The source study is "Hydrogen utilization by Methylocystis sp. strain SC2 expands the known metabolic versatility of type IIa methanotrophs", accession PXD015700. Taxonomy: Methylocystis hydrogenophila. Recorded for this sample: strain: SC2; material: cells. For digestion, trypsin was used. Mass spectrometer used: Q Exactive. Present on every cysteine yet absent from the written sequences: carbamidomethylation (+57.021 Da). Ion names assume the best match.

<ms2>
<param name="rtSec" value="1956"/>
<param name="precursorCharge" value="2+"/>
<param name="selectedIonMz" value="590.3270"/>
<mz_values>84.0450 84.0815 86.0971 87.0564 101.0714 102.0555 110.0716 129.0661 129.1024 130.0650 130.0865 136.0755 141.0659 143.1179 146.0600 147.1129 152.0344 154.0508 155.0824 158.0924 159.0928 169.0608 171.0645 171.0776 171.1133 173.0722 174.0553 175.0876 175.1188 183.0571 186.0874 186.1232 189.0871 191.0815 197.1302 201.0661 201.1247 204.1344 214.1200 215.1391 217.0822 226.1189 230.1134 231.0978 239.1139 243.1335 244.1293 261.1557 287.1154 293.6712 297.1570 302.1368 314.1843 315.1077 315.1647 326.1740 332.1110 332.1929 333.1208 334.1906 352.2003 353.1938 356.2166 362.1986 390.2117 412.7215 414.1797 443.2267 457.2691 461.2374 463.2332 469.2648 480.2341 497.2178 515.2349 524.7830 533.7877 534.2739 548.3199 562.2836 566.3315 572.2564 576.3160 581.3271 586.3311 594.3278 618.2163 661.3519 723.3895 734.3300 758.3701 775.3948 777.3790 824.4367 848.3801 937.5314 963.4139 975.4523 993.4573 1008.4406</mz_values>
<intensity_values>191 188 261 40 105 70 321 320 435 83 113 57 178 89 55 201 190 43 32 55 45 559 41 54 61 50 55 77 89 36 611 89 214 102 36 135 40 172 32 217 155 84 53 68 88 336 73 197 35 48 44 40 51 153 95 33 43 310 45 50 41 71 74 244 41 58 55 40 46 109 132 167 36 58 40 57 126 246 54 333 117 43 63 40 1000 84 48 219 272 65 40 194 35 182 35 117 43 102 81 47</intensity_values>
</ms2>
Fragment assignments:
| m/z | ion |
|---|---|
| 175.1188 | y(1) |
| 390.2117 | y(4) |
| 586.3311 | y(6) |
| 293.6712 | y(6)++ |
| 723.3895 | y(7) |
| 362.1986 | y(7)++ |
| 824.4367 | y(8) |
| 412.7215 | y(8)++ |
| 937.5314 | y(9) |
| 469.2648 | y(9)++ |
| 533.7877 | y(10)++ |
| 243.1335 | b(2) |
| 356.2166 | b(3) |
| 457.2691 | b(4) |
| 594.3278 | b(5) |
| 158.0924 | y(1)-NH3 |
| 353.1938 | y(7)-H2O++ |
| 524.7830 | y(10)-H2O++ |
| 576.3160 | b(5)-H2O |
| 215.1391 | a(2) |
| 566.3315 | a(5) |
| 581.3271 | p-H2O++ |
| 315.1647 | VASG internal |
| 334.1906 | HPV internal |
| 352.2003 | LTH internal |
| 84.0450 | immonium E-H2O |
| 86.0971 | immonium L/I |
| 102.0555 | immonium E |
| 110.0716 | immonium H |
Shortlist: {"IELTHPVASGR": "high"}
Formula: C51H86N16O16; Mass error: -1.1 ppm; Share of listed intensity explained: 36%; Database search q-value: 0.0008; Protein: Ribosome maturation factor RimP (rimP, A0ABX6EJ25); Measured neutral mass: 1178.639 Da